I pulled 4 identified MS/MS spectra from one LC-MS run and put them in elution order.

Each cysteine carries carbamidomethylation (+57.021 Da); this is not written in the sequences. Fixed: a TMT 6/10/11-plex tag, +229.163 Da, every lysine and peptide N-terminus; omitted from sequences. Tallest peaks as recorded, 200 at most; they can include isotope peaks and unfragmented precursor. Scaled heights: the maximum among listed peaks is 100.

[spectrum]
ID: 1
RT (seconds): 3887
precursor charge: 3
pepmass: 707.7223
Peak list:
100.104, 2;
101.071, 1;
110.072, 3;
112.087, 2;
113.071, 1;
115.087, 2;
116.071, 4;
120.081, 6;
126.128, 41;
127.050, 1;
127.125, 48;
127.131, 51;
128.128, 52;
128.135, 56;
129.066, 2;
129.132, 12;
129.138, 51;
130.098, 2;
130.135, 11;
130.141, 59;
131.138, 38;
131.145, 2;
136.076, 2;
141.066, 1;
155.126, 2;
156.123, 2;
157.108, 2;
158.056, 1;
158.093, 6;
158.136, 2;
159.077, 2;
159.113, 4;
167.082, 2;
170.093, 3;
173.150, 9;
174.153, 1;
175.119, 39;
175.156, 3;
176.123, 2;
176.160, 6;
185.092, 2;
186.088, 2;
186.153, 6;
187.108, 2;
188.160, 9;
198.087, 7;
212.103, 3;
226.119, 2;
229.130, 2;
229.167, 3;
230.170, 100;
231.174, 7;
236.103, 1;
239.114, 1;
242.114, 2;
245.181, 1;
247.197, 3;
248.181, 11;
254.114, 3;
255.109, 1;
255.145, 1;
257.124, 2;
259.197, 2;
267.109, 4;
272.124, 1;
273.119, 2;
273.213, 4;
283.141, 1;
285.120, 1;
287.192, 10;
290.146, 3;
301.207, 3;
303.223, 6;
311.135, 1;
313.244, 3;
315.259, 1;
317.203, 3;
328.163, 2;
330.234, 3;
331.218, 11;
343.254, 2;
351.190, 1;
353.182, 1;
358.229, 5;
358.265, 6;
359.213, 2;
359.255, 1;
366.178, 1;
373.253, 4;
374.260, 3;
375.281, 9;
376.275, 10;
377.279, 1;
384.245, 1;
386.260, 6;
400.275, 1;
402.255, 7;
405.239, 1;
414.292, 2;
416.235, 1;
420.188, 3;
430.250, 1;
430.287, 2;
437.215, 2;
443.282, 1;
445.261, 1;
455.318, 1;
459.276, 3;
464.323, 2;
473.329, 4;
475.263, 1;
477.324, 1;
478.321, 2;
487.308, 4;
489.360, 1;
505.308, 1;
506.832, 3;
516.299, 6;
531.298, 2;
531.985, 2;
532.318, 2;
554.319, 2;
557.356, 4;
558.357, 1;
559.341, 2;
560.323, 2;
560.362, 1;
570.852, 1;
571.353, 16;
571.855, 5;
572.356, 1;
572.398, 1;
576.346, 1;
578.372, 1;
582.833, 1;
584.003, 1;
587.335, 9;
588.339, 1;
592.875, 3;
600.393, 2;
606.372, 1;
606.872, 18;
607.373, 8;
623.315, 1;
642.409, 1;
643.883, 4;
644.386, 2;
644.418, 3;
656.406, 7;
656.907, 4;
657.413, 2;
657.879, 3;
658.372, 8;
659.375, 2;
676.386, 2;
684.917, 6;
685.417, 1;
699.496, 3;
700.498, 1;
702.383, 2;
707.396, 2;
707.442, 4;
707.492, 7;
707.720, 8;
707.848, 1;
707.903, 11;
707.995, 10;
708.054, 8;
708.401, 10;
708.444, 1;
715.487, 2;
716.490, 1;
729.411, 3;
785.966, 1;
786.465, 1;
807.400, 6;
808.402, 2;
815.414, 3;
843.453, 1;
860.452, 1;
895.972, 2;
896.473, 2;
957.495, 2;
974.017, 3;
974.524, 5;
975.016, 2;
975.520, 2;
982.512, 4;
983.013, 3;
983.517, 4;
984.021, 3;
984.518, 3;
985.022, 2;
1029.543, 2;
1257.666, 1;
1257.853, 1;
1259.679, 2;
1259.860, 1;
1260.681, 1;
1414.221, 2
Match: TAGGAAAGGNKPSSVFDR
Assignment confidence: 0.99
Other candidates: n/a
From protein: SHOCT domain-containing protein (EHUX00137_LOCUS9999, A0A7S3RXI7)
Ions assigned:
ion	m/z
intact tag	230.170
tag reporter	130.141
tag reporter	128.135
tag reporter	128.128
tag reporter	127.131
tag reporter	129.138
tag reporter	127.125
tag reporter	126.128
y1	175.119
tag reporter	131.138
tag reporter	129.132
tag reporter	130.135
b1	331.218
b5	587.335
precursor+++	707.720
b6	658.372
intact tag 13C	231.174
b2	402.255
y7	807.400
y1-NH3	158.093
a1	303.223
b4	516.299
imm(F)	120.081
b17++ 13C	974.524
b17++	974.017
b11++	657.879
b3	459.276
b7	729.411
int(PSS-H2O)	254.114
y3-NH3	420.188
y2	290.146
int(AGGA)	257.124
imm(R-NH3)	112.087
a5	559.341
y7 13C	808.402
y17++ 13C	896.473
y2-NH3	273.119
y1-H2O	157.108
b10	957.495
y17++	895.972
y1 13C	176.123
tag reporter	131.145
b6 13C	659.375
int(AGG)	186.088
y3	437.215
b5 13C	588.339
y8++	582.833
int(PSS)	272.124
y5	623.315
b9	843.453
y16++	860.452
b2-H2O	384.245

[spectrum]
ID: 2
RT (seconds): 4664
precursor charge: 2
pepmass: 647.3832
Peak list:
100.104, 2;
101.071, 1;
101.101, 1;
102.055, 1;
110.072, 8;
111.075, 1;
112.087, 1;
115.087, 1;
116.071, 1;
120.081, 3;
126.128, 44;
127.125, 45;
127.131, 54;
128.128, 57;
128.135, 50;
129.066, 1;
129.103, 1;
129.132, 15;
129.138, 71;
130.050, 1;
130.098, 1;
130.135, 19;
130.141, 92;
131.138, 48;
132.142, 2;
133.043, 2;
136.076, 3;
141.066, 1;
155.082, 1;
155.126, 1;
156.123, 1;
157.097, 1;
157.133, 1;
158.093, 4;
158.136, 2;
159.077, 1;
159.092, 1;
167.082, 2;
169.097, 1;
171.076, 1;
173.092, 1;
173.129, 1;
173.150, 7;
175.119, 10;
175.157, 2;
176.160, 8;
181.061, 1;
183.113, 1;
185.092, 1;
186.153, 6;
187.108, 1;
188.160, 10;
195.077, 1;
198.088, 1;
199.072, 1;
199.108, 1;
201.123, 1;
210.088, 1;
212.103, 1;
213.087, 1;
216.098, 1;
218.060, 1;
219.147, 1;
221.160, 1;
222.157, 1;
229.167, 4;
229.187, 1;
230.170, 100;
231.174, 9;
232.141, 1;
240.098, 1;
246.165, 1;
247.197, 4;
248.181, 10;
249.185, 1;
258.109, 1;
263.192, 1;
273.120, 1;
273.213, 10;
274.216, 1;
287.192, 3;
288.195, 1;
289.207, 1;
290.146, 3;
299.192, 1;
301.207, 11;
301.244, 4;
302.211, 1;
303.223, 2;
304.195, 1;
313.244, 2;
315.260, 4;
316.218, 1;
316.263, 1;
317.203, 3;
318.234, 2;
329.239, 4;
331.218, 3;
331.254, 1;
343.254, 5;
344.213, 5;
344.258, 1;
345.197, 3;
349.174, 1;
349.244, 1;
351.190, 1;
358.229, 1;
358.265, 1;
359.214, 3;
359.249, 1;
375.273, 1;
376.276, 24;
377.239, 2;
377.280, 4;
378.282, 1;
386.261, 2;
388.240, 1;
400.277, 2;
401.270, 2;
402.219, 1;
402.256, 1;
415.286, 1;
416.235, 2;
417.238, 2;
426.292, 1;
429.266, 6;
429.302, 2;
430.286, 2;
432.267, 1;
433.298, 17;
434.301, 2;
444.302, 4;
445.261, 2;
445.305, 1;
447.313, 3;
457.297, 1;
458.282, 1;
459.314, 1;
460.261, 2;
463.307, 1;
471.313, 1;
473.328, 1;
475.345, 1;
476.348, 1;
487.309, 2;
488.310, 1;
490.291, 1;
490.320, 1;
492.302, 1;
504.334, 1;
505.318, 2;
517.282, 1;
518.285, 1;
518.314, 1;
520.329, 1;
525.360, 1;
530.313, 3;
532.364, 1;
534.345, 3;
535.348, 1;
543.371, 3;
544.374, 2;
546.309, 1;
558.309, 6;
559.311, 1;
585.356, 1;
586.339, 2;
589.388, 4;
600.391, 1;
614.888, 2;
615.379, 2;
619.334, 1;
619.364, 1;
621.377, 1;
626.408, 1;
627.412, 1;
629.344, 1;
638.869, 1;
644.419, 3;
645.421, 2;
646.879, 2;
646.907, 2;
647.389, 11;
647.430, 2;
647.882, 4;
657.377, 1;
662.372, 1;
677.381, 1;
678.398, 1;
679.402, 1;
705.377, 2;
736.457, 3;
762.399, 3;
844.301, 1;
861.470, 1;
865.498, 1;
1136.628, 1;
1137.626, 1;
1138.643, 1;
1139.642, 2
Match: AQEFGVGK
Assignment confidence: 0.99
Other candidates: n/a
Ions assigned:
ion	m/z
intact tag	230.170
tag reporter	130.141
tag reporter	129.138
tag reporter	128.128
tag reporter	127.131
tag reporter	128.135
tag reporter	131.138
tag reporter	127.125
tag reporter	126.128
y1	376.276
tag reporter	130.135
y2	433.298
tag reporter	129.132
b1	301.207
a1	273.213
intact tag 13C	231.174
b2	429.266
b3	558.309
y1 13C	377.280
y4	589.388
b5	762.399
a3	530.313
y5	736.457
imm(F)	120.081
y2 13C	434.301
tag reporter 13C	132.142
a2	401.270
b4	705.377
y3	532.364
b6	861.470
a4	677.381
a1 13C	274.216
precursor-NH3++	638.869
y1-H2O	358.265
y1-NH3	359.249
b3 13C	559.311
y6	865.498
y2-H2O	415.286
y1 13C2	378.282
imm(E)	102.055
imm(Q)	101.071
b1 13C	302.211

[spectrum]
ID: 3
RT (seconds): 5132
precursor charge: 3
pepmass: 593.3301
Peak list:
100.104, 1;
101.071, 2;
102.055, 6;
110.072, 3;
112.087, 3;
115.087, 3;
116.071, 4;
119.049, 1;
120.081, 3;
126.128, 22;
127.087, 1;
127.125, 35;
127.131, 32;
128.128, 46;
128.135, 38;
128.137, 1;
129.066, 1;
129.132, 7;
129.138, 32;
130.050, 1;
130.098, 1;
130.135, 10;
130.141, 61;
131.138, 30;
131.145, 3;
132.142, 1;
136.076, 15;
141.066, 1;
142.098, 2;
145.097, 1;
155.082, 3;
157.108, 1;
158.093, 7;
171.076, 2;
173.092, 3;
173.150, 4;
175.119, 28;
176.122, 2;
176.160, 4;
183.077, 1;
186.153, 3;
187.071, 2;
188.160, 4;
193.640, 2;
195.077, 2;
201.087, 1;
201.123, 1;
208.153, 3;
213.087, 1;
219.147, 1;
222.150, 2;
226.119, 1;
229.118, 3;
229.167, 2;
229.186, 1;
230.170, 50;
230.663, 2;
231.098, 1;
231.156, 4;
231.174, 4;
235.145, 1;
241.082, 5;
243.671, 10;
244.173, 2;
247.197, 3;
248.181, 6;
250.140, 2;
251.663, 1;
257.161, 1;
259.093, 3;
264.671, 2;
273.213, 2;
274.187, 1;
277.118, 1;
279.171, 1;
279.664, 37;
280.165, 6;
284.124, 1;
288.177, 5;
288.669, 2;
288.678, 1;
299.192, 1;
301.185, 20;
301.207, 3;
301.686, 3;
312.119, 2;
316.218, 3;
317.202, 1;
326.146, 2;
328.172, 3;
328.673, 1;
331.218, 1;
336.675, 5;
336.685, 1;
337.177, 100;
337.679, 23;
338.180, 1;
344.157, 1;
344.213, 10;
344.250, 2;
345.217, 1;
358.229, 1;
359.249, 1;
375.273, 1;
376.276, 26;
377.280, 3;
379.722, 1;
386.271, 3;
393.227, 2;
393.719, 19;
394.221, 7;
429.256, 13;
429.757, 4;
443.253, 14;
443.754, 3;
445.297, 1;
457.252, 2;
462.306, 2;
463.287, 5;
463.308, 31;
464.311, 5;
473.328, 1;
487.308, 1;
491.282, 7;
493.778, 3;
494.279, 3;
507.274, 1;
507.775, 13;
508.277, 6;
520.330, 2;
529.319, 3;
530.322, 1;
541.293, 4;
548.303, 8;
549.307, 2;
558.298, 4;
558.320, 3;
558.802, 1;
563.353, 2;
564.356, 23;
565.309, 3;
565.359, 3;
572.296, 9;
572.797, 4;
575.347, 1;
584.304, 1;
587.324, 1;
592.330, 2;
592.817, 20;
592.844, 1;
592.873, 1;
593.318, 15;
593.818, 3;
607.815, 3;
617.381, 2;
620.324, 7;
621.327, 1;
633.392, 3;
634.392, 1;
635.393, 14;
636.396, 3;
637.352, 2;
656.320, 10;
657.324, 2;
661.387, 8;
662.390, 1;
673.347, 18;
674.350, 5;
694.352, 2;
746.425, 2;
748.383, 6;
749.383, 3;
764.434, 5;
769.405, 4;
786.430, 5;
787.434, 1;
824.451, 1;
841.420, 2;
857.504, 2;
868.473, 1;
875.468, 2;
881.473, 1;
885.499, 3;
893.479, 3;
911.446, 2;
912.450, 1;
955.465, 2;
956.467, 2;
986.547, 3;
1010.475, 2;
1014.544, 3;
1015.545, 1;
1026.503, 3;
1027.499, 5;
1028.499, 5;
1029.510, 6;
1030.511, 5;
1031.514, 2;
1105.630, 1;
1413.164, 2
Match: RGDDLVEEATSK
Assignment confidence: 0.99
Other candidates: n/a
Ions assigned:
ion	m/z
b4++	337.177
tag reporter	130.141
intact tag	230.170
tag reporter	128.128
tag reporter	128.135
b3++	279.664
tag reporter	127.125
tag reporter	127.131
tag reporter	129.138
y2	463.308
tag reporter	131.138
y1	376.276
b4++ 13C	337.679
y3	564.356
tag reporter	126.128
b5++	393.719
b4	673.347
b6++	443.253
y4	635.393
b7++	507.775
tag reporter	130.135
b4-NH3	656.320
b8++	572.296
tag reporter	129.132
b5++ 13C	394.221
b7++ 13C	508.277
imm(E)	102.055
b3++ 13C	280.165
b5	786.430
y5	764.434
b4 13C	674.350
y2 13C	464.311
int(EE-H2O)	241.082
b8++ 13C	572.797
b5-NH3	769.405
b3-NH3	541.293
b7	1014.544
b4-H2O++	328.172
b3	558.320
b6	885.499
imm(R-NH3)	112.087
b1	386.271
y3 13C	565.359
y6	893.479
int(EE)	259.093
b6++ 13C	443.754
y4 13C	636.396
int(DL)	229.118
int(AT-H2O)	155.082
b9++	607.815
y1 13C	377.280
tag reporter	131.145
int(AT)	173.092
a7	986.547
b4-NH3 13C	657.324
b2++	222.150
a6	857.504
y6-H2O	875.468
y5-H2O	746.425
b1++	193.640
y4-H2O	617.381
int(EA)	201.087
int(EA-H2O)	183.077
int(EE-CO)	231.098
b4++ 13C2	338.180
b7 13C	1015.545
precursor-H2O+++	587.324
y8	1105.630
y1-NH3	359.249
int(DL-CO)	201.123
y2-H2O	445.297
b6-NH3	868.473
tag reporter 13C	132.142
tag reporter	128.137
b5 13C	787.434
int(AT-CO)	145.097
b4-H2O++ 13C	328.673
Likely also present: NFEQYVR (2+), giving y1 175.119, y2 274.187, b2 491.282, y4 565.309, b3 620.324, y5 694.352, b4 748.383, y6 841.420, b5 911.446

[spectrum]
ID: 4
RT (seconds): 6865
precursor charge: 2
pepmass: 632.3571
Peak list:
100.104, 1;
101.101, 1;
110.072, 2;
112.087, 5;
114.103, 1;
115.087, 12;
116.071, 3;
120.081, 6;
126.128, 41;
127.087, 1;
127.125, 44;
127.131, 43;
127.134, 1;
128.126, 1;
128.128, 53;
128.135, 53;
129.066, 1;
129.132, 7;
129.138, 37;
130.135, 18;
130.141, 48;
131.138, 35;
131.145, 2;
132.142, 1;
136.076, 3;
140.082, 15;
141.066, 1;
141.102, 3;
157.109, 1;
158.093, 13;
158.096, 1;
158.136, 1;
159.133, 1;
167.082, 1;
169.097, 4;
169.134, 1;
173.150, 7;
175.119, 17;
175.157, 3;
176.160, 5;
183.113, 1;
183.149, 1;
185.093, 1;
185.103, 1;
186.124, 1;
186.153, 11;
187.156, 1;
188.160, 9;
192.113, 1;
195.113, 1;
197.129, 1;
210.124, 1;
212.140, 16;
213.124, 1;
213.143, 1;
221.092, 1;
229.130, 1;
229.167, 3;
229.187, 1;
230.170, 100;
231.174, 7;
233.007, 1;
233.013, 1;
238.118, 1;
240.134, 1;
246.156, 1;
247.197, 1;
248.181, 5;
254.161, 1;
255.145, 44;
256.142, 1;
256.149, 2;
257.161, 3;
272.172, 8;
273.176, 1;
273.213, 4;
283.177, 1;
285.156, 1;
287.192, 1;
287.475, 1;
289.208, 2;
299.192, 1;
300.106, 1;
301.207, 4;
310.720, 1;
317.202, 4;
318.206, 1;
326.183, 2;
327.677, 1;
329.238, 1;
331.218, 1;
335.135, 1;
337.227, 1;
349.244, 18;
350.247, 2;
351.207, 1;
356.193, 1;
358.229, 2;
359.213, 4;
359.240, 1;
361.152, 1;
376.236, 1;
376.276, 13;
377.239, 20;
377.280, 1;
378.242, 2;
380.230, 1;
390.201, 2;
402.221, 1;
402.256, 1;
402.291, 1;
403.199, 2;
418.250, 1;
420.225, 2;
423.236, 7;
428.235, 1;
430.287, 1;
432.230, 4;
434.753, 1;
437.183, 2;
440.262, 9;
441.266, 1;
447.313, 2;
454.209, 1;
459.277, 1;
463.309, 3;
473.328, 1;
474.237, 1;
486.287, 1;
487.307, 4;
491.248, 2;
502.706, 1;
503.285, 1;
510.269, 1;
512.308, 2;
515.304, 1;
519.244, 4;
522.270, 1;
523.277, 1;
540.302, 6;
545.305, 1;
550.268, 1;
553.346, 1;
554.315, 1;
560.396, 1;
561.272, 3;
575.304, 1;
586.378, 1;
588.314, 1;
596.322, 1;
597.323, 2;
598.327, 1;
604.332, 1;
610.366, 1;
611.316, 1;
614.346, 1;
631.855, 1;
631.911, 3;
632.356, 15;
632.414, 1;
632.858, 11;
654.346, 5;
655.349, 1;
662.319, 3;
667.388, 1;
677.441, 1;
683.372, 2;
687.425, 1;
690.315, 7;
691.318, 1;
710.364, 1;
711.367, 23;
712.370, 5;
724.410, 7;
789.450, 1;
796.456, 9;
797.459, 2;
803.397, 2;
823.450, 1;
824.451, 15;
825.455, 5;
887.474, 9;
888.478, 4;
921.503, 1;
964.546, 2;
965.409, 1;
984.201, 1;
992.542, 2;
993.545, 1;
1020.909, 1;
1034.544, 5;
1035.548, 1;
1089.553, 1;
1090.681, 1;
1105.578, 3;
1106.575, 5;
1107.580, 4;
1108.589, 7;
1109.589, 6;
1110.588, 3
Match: FYGGGLPAPR
Assignment confidence: 0.99
Other candidates: n/a
Ions assigned:
ion	m/z
intact tag	230.170
tag reporter	128.135
tag reporter	128.128
tag reporter	130.141
y2-NH3	255.145
tag reporter	127.125
tag reporter	127.131
tag reporter	126.128
tag reporter	129.138
tag reporter	131.138
b5	711.367
b1	377.239
tag reporter	130.135
a1	349.244
y1	175.119
b6	824.451
precursor++	632.356
y1-NH3	158.093
precursor++ 13C	632.858
a6	796.456
y4	440.262
y9	887.474
y2	272.172
y8	724.410
y4-NH3	423.236
tag reporter	129.132
intact tag 13C	231.174
imm(F)	120.081
b2	540.302
imm(R-NH3)	112.087
b4	654.346
b5 13C	712.370
b6 13C	825.455
y9 13C	888.478
int(PA)	169.097
imm(Y)	136.076
int(PA-CO)	141.102
b3	597.323
a6 13C	797.459
a1 13C	350.247
a8	964.546
y2-NH3 13C	256.149
b8	992.542
tag reporter	131.145
y3-NH3	326.183
a5	683.372
b1 13C	378.242
a2	512.308
y1-H2O	157.109
y2-H2O	254.161
int(GGGL)	285.156
y4 13C	441.266
tag reporter 13C	132.142
y7	667.388
tag reporter	127.134
y5	553.346
tag reporter	128.126
b7	921.503
int(YGGG)	335.135
b3 13C	598.327
int(YG)	221.092
b4 13C	655.349
y6	610.366
b8 13C	993.545
y2 13C	273.176

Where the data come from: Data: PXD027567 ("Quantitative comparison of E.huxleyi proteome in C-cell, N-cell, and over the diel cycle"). The material is from Emiliania huxleyi. enzyme=trypsin. Recorded with HCD fragmentation (instrument: Q Exactive HF).